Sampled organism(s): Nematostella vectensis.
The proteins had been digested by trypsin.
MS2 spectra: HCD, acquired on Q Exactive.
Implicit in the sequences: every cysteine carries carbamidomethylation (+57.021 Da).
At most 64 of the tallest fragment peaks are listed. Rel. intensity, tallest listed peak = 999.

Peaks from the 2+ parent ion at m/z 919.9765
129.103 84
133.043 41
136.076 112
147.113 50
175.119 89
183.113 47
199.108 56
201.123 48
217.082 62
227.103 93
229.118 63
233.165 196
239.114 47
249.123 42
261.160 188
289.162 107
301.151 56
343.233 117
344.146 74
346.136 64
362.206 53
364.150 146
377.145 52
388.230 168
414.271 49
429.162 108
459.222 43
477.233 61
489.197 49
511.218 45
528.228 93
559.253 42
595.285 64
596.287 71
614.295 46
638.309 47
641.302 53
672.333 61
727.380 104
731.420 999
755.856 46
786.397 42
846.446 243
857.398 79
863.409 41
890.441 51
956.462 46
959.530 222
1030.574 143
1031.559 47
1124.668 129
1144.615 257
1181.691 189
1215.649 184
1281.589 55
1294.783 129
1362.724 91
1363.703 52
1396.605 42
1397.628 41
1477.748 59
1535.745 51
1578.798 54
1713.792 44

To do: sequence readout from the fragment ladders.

Charge 2+ and m/z 919.9765 put the neutral mass of the precursor at 1837.938 Da.

The y ions, taken from the C-terminus, build up from water plus a proton (19.018):
y1 175.119: +156.101 = R
y2 289.162: +114.043 = N
y3 388.230: +99.068 = V
y? 731.420: +343.190 = an unread stretch
y? 846.446: +115.026 = D
y? 959.530: +113.084 = L/I
y? 1030.574: +71.044 = A
y? 1144.615: +114.041 = N
y? 1215.649: +71.034 = A
y? 1362.724: +147.075 = F
y? 1477.748: +115.024 = D
y? 1578.798: +101.050 = T
Beyond the last y ion, up to the whole peptide (MH+): 260.15 = a gap consistent with F + L/I

Series: b; read from: N-terminus; start: a proton (1.007):
b2 261.160: +260.153 = a gap consistent with F + L/I
b3 362.206: +101.046 = T
b4 477.233: +115.027 = D

Sequence with mass gaps: {260.153}TDFANALD{343.190}VNR. Leu and Ile weigh the same, so both are written L.

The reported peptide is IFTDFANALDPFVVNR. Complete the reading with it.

260.153 = IF (calculated 260.152)
343.190 = PFV (calculated 343.190)
Total: 1837.936 Da calculated, 1837.938 Da from the precursor.

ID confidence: confident, 99%
Ion assignments: 175.119 y1, 289.162 y2, 388.230 y3, 731.420 y6, 846.446 y7, 959.530 y8, 1030.574 y9, 1144.615 y10, 1215.649 y11, 1362.724 y12, 1477.748 y13, 1578.798 y14, 261.160 b2, 362.206 b3, 477.233 b4, 459.222 b4-H2O, 233.165 a2, 201.123 int. LD-CO, 217.082 int. TD, 229.118 int. LD, 249.123 int. FT, 364.150 int. FTD, 511.218 int. FTDF